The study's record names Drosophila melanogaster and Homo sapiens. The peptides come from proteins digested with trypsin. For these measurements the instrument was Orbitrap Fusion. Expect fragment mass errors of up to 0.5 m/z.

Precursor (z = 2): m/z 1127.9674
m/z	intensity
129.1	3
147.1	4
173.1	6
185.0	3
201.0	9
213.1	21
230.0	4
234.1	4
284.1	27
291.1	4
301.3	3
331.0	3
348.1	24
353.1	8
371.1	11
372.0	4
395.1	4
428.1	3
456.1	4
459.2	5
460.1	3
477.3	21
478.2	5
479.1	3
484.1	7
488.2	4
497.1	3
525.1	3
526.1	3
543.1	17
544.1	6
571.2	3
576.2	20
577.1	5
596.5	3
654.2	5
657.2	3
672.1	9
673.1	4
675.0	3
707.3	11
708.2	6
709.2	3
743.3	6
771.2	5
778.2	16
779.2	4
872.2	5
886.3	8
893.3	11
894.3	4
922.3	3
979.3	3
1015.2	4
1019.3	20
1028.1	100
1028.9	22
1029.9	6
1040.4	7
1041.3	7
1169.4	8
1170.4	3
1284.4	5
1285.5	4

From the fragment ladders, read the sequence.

Since the precursor at m/z 1127.9674 has charge 2+, its neutral mass is 2253.920 Da.

y series (read from the C-terminus; start 19.018, water plus a proton):
y1 147.1: +128.1 = K/Q
y2 234.1: +87.0 = S
y3 291.1: +57.0 = G
y4 348.1: +57.0 = G
y5 477.3: +129.2 = E
y6 576.2: +98.9 = V
y7 707.3: +131.1 = M
y8 778.2: +70.9 = A
y9 893.3: +115.1 = D
y10 1040.4: +147.1 = F
y11 1169.4: +129.0 = E
y12 1284.4: +115.0 = D
Subtracting the last y ion from MH+: 970.5 = a stretch of undetermined residues

b series, read from the N-terminus, starting from a proton (1.007):
b2 201.0: +200.0 = a gap, perhaps A + E, or L/I + S, or T + V
b? 484.1: +283.1 = a gap, perhaps P + W
b? 571.2: +87.1 = S
b? 743.3: +172.1 = a gap, perhaps A + T, or D + G
b? 872.2: +128.9 = E

Given the precursor mass, the b ion at 872.2 and the y ion at 1284.4 break bonds that are 99.3 apart: V

These steps get as far as [200.0][283.1]S[172.1]EVDEFDAMVEGGS(K/Q), leaving the gaps open.

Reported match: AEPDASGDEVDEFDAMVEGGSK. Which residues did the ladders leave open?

200.0 Da is AE, whose residues add up to 200.080.
283.1 Da is PDA, whose residues add up to 283.117.
172.1 Da is GD, whose residues add up to 172.048.
Its calculated mass is 2253.922 Da, and the precursor gives 2253.920.

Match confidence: 0.99
What each peak is:
129.1,y1-H2O+
147.1,y1+
173.1,a2+
201.0,b2+
234.1,y2+
291.1,y3+
331.0,y4-NH3+
348.1,y4+
395.1,b4-H2O+
456.1,a5+
459.2,y5-H2O+
477.3,y5+
478.2,y5+ iso1
484.1,b5+
543.1,a6+
571.2,b6+
576.2,y6+
577.1,y6+ iso1
707.3,y7+
708.2,y7+ iso1
743.3,b8+
778.2,y8+
779.2,y8+ iso1
872.2,b9+
886.3,y17++
893.3,y9+
894.3,y9+ iso1
979.3,y19++
1028.1,y20++
1040.4,y10+
1169.4,y11+
1170.4,y11+ iso1
1284.4,y12+
1285.5,y12+ iso1